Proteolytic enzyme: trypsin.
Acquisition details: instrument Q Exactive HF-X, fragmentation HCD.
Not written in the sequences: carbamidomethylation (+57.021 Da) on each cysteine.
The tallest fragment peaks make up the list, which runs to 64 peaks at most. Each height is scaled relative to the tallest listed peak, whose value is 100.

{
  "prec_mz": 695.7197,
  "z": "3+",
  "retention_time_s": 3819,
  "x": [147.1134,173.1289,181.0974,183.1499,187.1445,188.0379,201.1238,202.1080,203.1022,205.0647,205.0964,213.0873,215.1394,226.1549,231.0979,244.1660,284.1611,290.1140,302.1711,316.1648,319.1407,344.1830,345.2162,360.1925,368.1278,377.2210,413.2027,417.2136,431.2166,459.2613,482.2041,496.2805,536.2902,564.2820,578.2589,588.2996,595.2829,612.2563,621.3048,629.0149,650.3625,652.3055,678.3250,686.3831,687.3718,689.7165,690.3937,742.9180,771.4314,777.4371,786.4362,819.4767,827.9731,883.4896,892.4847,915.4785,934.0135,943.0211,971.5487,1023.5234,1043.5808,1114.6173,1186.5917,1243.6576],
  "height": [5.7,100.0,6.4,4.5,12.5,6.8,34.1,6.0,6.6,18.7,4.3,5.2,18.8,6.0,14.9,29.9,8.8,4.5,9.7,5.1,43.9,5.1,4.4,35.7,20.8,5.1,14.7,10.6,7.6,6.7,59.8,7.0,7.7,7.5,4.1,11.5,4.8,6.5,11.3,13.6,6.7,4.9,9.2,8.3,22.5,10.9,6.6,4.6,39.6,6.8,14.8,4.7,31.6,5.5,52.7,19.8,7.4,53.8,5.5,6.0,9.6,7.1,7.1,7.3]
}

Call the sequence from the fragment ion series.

The precursor at m/z 695.7197 with charge 3+ has a neutral mass of 2084.137 Da.

Starting from water plus a proton (19.018), the y series reads from the C-terminus:
y1 147.1134: +128.0956 = K
y2 244.1660: +97.0526 = P
y3 345.2162: +101.0502 = T
y4 459.2613: +114.0451 = N
y5 588.2996: +129.0383 = E
y6 687.3718: +99.0722 = V
y7 786.4362: +99.0644 = V
y8 915.4785: +129.0423 = E
y9 1043.5808: +128.1023 = K
y10 1114.6173: +71.0365 = A
y11 1243.6576: +129.0403 = E
Spacing between the final y ion and MH+: 841.49 = an unassigned stretch

Beginning at a proton (1.007), read the b ions from the N-terminus:
b2 201.1238: +200.1165 = a gap consistent with L/I + S, or T + V
b3 302.1711: +101.0473 = T
b4 431.2166: +129.0455 = E
b 971.5487: +540.3321 = an unassigned stretch

From b 431.2166, y 1243.6576 and the neutral mass: 411.28 = an unassigned stretch

What the steps support is <gap 200.1165>TE<gap 411.28>EAKEVVENTPK; they leave the rest open.

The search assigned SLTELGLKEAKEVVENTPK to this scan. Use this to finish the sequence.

- SL: calculated 200.116, observed 200.1165
- LGLK: calculated 411.285, observed 411.28
Peptide mass: 2084.136 Da (calculated).

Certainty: near certain, 99%
Annotated peaks:
m/z 147.1134: y(1)
m/z 173.1289: a(2)
m/z 187.1445: int(LT-CO)
m/z 201.1238: b(2)
m/z 203.1022: int(TE-CO)
m/z 213.0873: int(TE-H2O)
m/z 215.1394: int(LT)
m/z 226.1549: y(2)-H2O
m/z 231.0979: int(TE)
m/z 244.1660: y(2)
m/z 284.1611: b(3)-H2O
m/z 302.1711: b(3)
m/z 344.1830: y(6)++
m/z 345.2162: y(3)
m/z 413.2027: b(4)-H2O
m/z 431.2166: b(4)
m/z 459.2613: y(4)
m/z 588.2996: y(5)
m/z 629.0149: y(17)+++
m/z 650.3625: b(12)++
m/z 686.3831: y(12)++
m/z 687.3718: y(6)
m/z 689.7165: precursor-H2O+++
m/z 742.9180: y(13)++
m/z 771.4314: y(14)++
m/z 786.4362: y(7)
m/z 827.9731: y(15)++
m/z 883.4896: y(16)-H2O++
m/z 892.4847: y(16)++
m/z 915.4785: y(8)
m/z 934.0135: y(17)-H2O++
m/z 943.0211: y(17)++
m/z 971.5487: b(9)
m/z 1043.5808: y(9)
m/z 1114.6173: y(10)
m/z 1243.6576: y(11)
Likely co-fragmented peptide: GM(ox)YMPDAITTFK (2+, m/z 695.82): b(2) 205.0647, b(3) 368.1278, y(4) 496.2805, y(9) 1023.5234, y(10) 1186.5917